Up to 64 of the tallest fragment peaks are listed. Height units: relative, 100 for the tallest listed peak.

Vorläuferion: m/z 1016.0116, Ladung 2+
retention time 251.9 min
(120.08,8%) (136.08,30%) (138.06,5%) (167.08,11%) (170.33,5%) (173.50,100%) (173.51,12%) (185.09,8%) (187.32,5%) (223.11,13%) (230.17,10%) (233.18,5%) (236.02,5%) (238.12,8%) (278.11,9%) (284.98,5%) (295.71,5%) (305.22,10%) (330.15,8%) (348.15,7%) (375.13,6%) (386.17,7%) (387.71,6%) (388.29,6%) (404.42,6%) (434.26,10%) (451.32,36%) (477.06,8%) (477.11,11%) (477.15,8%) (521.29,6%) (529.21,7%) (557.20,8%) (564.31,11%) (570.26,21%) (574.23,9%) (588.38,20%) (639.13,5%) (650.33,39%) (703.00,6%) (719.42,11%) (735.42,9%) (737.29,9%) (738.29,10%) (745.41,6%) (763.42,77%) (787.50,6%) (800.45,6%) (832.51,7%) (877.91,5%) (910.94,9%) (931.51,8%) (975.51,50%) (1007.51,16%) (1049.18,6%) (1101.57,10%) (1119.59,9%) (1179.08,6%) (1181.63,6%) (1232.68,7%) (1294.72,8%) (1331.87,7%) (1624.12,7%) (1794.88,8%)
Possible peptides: {"[+304.2071]-ESEIPASTIQTPSYGF": "99%"}
Theoretical neutral mass: 2030.0169 Da
Mass error: -4.1 ppm
Share of listed intensity explained: 37%
Backbone bonds with an ion: 10 of 15
Termini: one end was not made by the enzyme
Explained peaks:
y2: 223.11
y3: 386.17
y5: 570.26
b1: 434.26
b2: 521.29
b3: 650.33
b4: 763.42
b6: 931.51
b8: 1119.59
b9: 1232.68
b4-H2O: 745.41
b8-H2O: 1101.57
a4: 735.42
p-NH3^2: 1007.51
int. PSY-H2O: 330.15
int. PSY: 348.15
Imm-F: 120.08
Imm-Y: 136.08
intact tag: 305.22

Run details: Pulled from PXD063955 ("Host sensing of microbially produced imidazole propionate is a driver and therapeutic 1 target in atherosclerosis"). Sample species: Mus musculus. Digestion was done with trypsin. Instrument: Orbitrap Fusion, HCD.